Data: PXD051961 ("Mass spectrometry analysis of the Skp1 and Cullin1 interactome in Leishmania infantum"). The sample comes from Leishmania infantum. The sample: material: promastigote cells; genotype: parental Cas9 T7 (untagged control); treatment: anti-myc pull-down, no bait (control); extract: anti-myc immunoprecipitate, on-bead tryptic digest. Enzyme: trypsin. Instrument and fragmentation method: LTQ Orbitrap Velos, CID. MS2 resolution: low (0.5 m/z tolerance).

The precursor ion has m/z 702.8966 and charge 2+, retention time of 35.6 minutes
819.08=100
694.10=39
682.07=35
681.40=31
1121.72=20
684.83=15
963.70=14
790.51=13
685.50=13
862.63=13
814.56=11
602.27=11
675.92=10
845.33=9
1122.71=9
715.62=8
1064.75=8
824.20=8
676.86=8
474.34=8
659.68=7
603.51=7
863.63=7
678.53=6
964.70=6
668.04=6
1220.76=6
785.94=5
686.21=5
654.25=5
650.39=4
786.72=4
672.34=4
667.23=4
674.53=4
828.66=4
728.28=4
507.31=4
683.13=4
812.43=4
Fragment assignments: 474.34 y4, 715.62 y6, 862.63 y7, 963.70 y8, 1064.75 y9, 1121.72 y10, 1220.76 y11, 659.68 y12++, 672.34 b7-H2O, 602.27 y5 or y11-H2O++, 694.10 parent-H2O++, 863.63 y7 13C, 964.70 y8 13C, 1122.71 y10 13C
Call: SPVGTTFLQVLSR, probability 99%
Mods: none
Molecular formula: C63H105N17O19
Bond coverage: 8 of 12
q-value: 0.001
Protein: very-long-chain (3R)-3-hydroxyacyl-CoA dehydratase (LINF_050007700, A0A6L0WJZ5)
Location: 68-80
Protein's organism: Leishmania infantum